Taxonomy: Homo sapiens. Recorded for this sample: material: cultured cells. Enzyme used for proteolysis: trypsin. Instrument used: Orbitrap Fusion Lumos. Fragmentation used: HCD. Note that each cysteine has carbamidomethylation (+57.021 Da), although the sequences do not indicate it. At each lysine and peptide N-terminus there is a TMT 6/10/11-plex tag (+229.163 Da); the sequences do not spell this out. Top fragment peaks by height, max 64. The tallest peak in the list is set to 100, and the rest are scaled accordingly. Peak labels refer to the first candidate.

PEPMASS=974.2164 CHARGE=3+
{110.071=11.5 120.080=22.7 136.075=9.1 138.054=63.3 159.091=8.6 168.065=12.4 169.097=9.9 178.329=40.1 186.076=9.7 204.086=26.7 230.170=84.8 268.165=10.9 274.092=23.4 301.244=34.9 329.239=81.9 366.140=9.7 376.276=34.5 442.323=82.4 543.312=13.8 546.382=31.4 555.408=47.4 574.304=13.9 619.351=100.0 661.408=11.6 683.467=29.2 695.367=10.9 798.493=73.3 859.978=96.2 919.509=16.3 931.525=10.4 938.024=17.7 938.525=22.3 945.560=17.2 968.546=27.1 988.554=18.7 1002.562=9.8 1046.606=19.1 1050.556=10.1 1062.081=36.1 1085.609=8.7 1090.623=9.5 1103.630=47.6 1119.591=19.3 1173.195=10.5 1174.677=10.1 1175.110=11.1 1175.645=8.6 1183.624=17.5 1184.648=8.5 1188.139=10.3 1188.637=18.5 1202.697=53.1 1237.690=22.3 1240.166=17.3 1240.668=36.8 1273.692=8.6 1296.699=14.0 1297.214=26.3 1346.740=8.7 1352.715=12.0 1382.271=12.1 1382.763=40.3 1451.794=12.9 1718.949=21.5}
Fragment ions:
* 120.08 = imm(F)
* 169.10 = internal-PA
* 230.17 = cleaved tag
* 268.17 = internal-VPA
* 301.24 = a1
* 329.24 = b1
* 376.28 = y1
* 442.32 = b2
* 546.38 = y3
* 555.41 = b3
* 619.35 = y9++
* 661.41 = y4
* 683.47 = b4
* 798.49 = b5
* 859.98 = y14++
* 931.53 = y6-NH3
* 938.02 = y16++
* 938.53 = y16++ isotope
* 945.56 = b6
* 968.55 = p-NH3+++
* 988.55 = y17++
* 1002.56 = y7-NH3
* 1046.61 = b7
* 1062.08 = y18++
* 1090.62 = y8
* 1103.63 = b8
* 1119.59 = y19++
* 1175.11 = y20-NH3++
* 1183.62 = y20++
* 1188.14 = b20++
* 1188.64 = b20++ isotope
* 1202.70 = b9
* 1237.69 = y9
* 1240.17 = y21++
* 1240.67 = y21++ isotope
* 1296.70 = y22++
* 1352.72 = y10
* 1451.79 = y11
* 1718.95 = y14
Putative IDs:
- VILQDFTGVPAVVDFAAMRDAVK | 99%
Modifications: only the fixed ones
Calculated monoisotopic mass: 2919.6298 Da
Explained intensity: 75%
Bonds covered: 16 of 22
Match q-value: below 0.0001
Organism: Homo sapiens
Observed mass: 2919.627 Da